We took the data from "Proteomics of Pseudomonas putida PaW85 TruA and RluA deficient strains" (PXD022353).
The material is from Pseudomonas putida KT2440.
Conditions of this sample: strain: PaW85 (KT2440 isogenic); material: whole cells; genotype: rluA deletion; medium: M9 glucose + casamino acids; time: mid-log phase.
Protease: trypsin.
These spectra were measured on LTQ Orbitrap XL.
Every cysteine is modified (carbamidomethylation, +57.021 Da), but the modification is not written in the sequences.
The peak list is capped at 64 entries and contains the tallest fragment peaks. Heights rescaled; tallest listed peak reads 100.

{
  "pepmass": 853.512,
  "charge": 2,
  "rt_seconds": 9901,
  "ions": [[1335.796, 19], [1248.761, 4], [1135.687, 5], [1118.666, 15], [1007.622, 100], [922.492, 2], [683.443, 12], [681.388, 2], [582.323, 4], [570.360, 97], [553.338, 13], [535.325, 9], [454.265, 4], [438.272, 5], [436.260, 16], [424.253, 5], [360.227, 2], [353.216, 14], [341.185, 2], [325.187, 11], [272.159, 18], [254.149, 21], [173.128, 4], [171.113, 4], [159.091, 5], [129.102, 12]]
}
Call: VATVSLQPQVIPLNVK, confident
Calculated monoisotopic mass: 1705.0138 Da
Share of listed intensity explained: 87%
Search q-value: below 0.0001
Organism: Pseudomonas putida
Labelled peaks: y1-H2O at 129.102, b2 at 171.113, b3-H2O at 254.149, b3 at 272.159, int PQV at 325.187, b4-H2O at 353.216, y3 at 360.227, int PLNV at 424.253, int PQVI at 438.272, int PQVIP at 535.325, b6-H2O at 553.338, y5 at 570.360, b7-H2O at 681.388, y6 at 683.443, y9 at 1007.622, y10 at 1135.687, y11 at 1248.761, y12 at 1335.796